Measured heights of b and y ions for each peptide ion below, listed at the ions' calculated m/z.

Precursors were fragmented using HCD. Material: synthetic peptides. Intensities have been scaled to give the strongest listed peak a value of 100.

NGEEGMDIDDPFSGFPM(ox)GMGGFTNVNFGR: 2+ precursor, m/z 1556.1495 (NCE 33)
175.119 / 38.38 "y(1)";
232.140 / 54.35 "y(2)";
379.209 / 39.53 "y(3)";
493.252 / 100.00 "y(4)";
592.320 / 35.74 "y(5)";
706.363 / 50.05 "y(6)";
807.411 / 30.27 "y(7)";
1011.501 / 26.42 "y(9)";
1068.522 / 72.71 "y(10)";
1500.672 / 90.43 "y(14)"

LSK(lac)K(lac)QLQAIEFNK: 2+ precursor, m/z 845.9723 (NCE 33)
147.113 / 41.48 "y(1)";
201.123 / 16.64 "b(2)";
261.156 / 68.26 "y(2)";
401.239 / 59.13 "b(3)";
408.224 / 83.25 "y(3)";
537.267 / 100.00 "y(4)";
601.356 / 19.17 "b(4)";
642.364 / 28.83 "b(10) 2+";
645.856 / 4.18 "y(10) 2+";
650.351 / 48.78 "y(5)";
721.388 / 76.90 "y(6)";
729.414 / 21.44 "b(5)";
745.914 / 10.58 "y(11) 2+";
842.498 / 13.46 "b(6)";
849.446 / 54.74 "y(7)";
962.531 / 94.04 "y(8)";
970.557 / 5.79 "b(7)";
1041.594 / 10.57 "b(8)";
1090.589 / 82.13 "y(9)";
1290.705 / 85.25 "y(10)";
1490.821 / 9.83 "y(11)"

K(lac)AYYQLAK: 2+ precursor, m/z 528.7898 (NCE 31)
147.113 / 28.03 "y(1)";
218.150 / 23.62 "y(2)";
272.160 / 57.42 "b(2)";
311.682 / 1.19 "y(5) 2+";
331.234 / 35.69 "y(3)";
363.676 / 7.76 "b(5) 2+";
428.732 / 0.53 "y(7) 2+";
435.224 / 28.12 "b(3)";
455.737 / 1.22 "b(7) 2+";
459.293 / 19.09 "y(4)";
598.287 / 5.21 "b(4)";
622.356 / 40.14 "y(5)";
726.346 / 15.08 "b(5)";
785.419 / 100.00 "y(6)";
839.430 / 4.27 "b(6)";
856.456 / 56.69 "y(7)";
910.467 / 1.40 "b(7)"

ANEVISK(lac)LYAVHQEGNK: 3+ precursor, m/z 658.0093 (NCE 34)
131.081 / 1.32 "y(2) 2+";
147.113 / 13.09 "y(1)";
186.087 / 78.17 "b(2)";
261.156 / 5.76 "y(2)";
288.143 / 1.15 "y(5) 2+";
315.130 / 81.59 "b(3)";
318.177 / 17.77 "y(3)";
356.672 / 5.33 "y(6) 2+";
406.206 / 2.86 "y(7) 2+";
414.198 / 15.56 "b(4)";
441.725 / 6.77 "y(8) 2+";
447.220 / 14.92 "y(4)";
523.257 / 9.44 "y(9) 2+";
527.282 / 1.24 "b(5)";
575.278 / 18.74 "y(5)";
579.799 / 13.61 "y(10) 2+";
679.857 / 22.51 "y(11) 2+";
712.337 / 61.77 "y(6)";
723.373 / 48.78 "y(12) 2+";
779.915 / 37.28 "y(13) 2+";
811.406 / 35.35 "y(7)";
829.449 / 11.01 "y(14) 2+";
882.443 / 59.47 "y(8)";
893.970 / 4.35 "y(15) 2+";
1045.506 / 100.00 "y(9)";
1158.590 / 66.80 "y(10)";
1358.706 / 9.25 "y(11)";
1445.738 / 18.85 "y(12)";
1558.822 / 2.29 "y(13)"

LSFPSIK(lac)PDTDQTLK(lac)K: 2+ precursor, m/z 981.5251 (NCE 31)
147.113 / 24.17 "y(1)";
201.123 / 22.34 "b(2)";
347.229 / 12.55 "y(2)";
348.192 / 7.32 "b(3)";
445.245 / 2.39 "b(4)";
460.313 / 7.32 "y(3)";
532.277 / 11.46 "b(5)";
559.290 / 2.56 "y(9) 2+";
561.361 / 5.29 "y(4)";
645.361 / 13.27 "b(6)";
659.348 / 10.52 "y(10) 2+";
689.419 / 11.41 "y(5)";
715.891 / 0.62 "y(11) 2+";
804.446 / 4.35 "y(6)";
807.933 / 25.73 "y(13) 2+";
845.477 / 5.95 "b(7)";
881.467 / 12.79 "y(14) 2+";
905.494 / 24.45 "y(7)";
908.472 / 0.55 "b(15) 2+";
1020.521 / 9.14 "y(8)";
1117.573 / 100.00 "y(9)";
1317.690 / 29.10 "y(10)";
1401.690 / 1.08 "b(12)";
1430.774 / 2.62 "y(11)";
1517.806 / 3.61 "y(12)";
1614.859 / 5.28 "y(13)";
1615.821 / 0.85 "b(14)"

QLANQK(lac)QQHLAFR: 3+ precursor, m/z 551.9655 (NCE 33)
175.119 / 45.95 "y(1)";
242.150 / 24.85 "b(2)";
313.187 / 9.45 "b(3)";
322.187 / 54.59 "y(2)";
378.206 / 5.08 "b(6) 2+";
393.224 / 100.00 "y(3)";
427.230 / 4.06 "b(4)";
442.235 / 20.12 "b(7) 2+";
450.246 / 9.81 "y(7) 2+";
506.309 / 86.43 "y(4)";
550.304 / 71.19 "y(8) 2+";
614.333 / 21.34 "y(9) 2+";
643.367 / 93.55 "y(5)";
671.355 / 39.38 "y(10) 2+";
706.873 / 69.43 "y(11) 2+";
755.405 / 4.60 "b(6)";
763.415 / 9.77 "y(12) 2+";
771.426 / 59.67 "y(6)";
883.463 / 6.69 "b(7)";
899.485 / 61.77 "y(7)";
1099.601 / 35.18 "y(8)";
1227.659 / 4.12 "y(9)"

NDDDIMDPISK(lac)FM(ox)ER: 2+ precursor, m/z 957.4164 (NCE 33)
175.119 / 41.02 "y(1)";
230.077 / 37.13 "b(2)";
460.131 / 100.00 "b(4)";
548.279 / 7.99 "y(8) 2+";
573.215 / 16.37 "b(5)";
598.265 / 12.26 "y(4)";
798.381 / 8.79 "y(5)";
885.413 / 23.38 "y(6)";
1095.550 / 90.92 "y(8)";
1210.577 / 36.45 "y(9)";
1341.618 / 44.12 "y(10)"

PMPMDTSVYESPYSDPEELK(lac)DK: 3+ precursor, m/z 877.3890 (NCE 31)
147.113 / 42.31 "y(1)";
229.101 / 47.41 "b(2)";
262.140 / 41.43 "y(2)";
288.174 / 0.50 "y(4) 2+";
326.153 / 4.03 "b(3)";
457.194 / 15.55 "b(4)";
462.256 / 27.88 "y(3)";
465.743 / 37.23 "y(7) 2+";
523.256 / 1.37 "y(8) 2+";
572.221 / 28.91 "b(5)";
575.340 / 31.54 "y(4)";
648.304 / 2.22 "y(10) 2+";
673.268 / 20.35 "b(6)";
696.830 / 28.25 "y(11) 2+";
704.383 / 21.40 "y(5)";
740.346 / 15.25 "y(12) 2+";
760.300 / 20.03 "b(7)";
833.425 / 8.53 "y(6)";
859.369 / 65.38 "b(8)";
886.399 / 0.65 "y(14) 2+";
930.478 / 100.00 "y(7)";
1022.432 / 10.00 "b(9)";
1045.505 / 26.22 "y(8)";
1087.487 / 2.72 "y(18) 2+";
1132.537 / 62.89 "y(9)";
1151.475 / 3.92 "b(10)";
1238.507 / 8.65 "b(11)";
1295.600 / 38.11 "y(10)";
1392.653 / 47.66 "y(11)";
1479.685 / 5.29 "y(12)";
1498.623 / 1.30 "b(13)";
1608.728 / 1.97 "y(13)"

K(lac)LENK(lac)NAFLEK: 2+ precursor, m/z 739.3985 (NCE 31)
147.113 / 63.57 "y(1)";
276.155 / 29.03 "y(2)";
314.207 / 62.35 "b(2)";
379.208 / 2.87 "b(5) 2+";
389.239 / 29.64 "y(3)";
443.250 / 46.04 "b(3)";
471.748 / 11.36 "b(7) 2+";
518.277 / 6.03 "y(8) 2+";
536.308 / 35.25 "y(4)";
557.293 / 14.47 "b(4)";
607.345 / 27.17 "y(5)";
721.388 / 73.29 "y(6)";
757.409 / 6.68 "b(5)";
871.452 / 3.13 "b(6)";
921.504 / 21.96 "y(7)";
942.489 / 14.62 "b(7)";
1035.547 / 29.86 "y(8)";
1089.557 / 4.78 "b(8)";
1164.589 / 100.00 "y(9)";
1277.674 / 29.79 "y(10)";
1331.684 / 0.40 "b(10)"

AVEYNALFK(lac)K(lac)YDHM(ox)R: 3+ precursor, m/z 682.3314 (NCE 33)
171.113 / 100.00 "b(2)";
175.119 / 97.46 "y(1)";
230.110 / 14.06 "y(3) 2+";
300.155 / 31.45 "b(3)";
322.154 / 18.68 "y(2)";
459.213 / 37.43 "y(3)";
569.271 / 16.53 "y(7) 2+";
574.240 / 23.17 "y(4)";
577.262 / 23.05 "b(5)";
642.806 / 38.26 "y(8) 2+";
699.348 / 28.76 "y(9) 2+";
734.866 / 17.77 "y(10) 2+";
736.377 / 6.93 "b(11) 2+";
737.304 / 31.74 "y(5)";
791.888 / 23.29 "y(11) 2+";
873.419 / 53.08 "y(12) 2+";
937.420 / 35.77 "y(6)";
937.941 / 12.72 "y(13) 2+";
1137.536 / 40.65 "y(7)";
1284.604 / 48.10 "y(8)";
1397.688 / 11.74 "y(9)"

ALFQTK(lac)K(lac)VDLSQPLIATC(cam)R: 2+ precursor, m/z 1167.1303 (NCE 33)
175.119 / 75.98 "y(1)";
185.128 / 33.47 "b(2)";
332.197 / 32.69 "b(3)";
561.303 / 23.82 "b(5)";
961.535 / 25.39 "b(7)";
1060.604 / 26.86 "b(8)";
1075.070 / 100.00 "y(17) 2+"

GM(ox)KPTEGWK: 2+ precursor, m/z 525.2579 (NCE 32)
147.113 / 24.58 "y(1)";
205.064 / 17.07 "b(2)";
333.159 / 3.18 "b(3)";
333.192 / 3.94 "y(2)";
359.182 / 1.76 "y(6) 2+";
390.214 / 15.64 "y(3)";
423.229 / 24.26 "y(7) 2+";
430.212 / 0.55 "b(4)";
496.747 / 2.72 "y(8) 2+";
519.256 / 4.62 "y(4)";
620.304 / 5.68 "y(5)";
660.302 / 2.52 "b(6)";
717.357 / 100.00 "y(6)";
845.452 / 26.34 "y(7)";
903.403 / 4.32 "b(8)"

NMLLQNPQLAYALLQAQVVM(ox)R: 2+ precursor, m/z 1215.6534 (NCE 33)
175.119 / 15.17 "y(1)";
246.091 / 58.64 "b(2)";
322.154 / 6.26 "y(2)";
359.175 / 100.00 "b(3)";
421.223 / 11.29 "y(3)";
472.259 / 21.58 "b(4)";
520.291 / 3.35 "y(4)";
600.317 / 5.99 "b(5)";
648.350 / 5.80 "y(5)";
714.360 / 5.48 "b(6)";
719.387 / 13.72 "y(6)";
847.445 / 14.88 "y(7)";
960.530 / 14.54 "y(8)";
1073.614 / 11.98 "y(9)";
1144.651 / 16.93 "y(10)";
1307.714 / 21.91 "y(11)";
1378.751 / 23.01 "y(12)";
1491.835 / 8.66 "y(13)";
1716.947 / 27.51 "y(15)";
1830.990 / 4.88 "y(16)"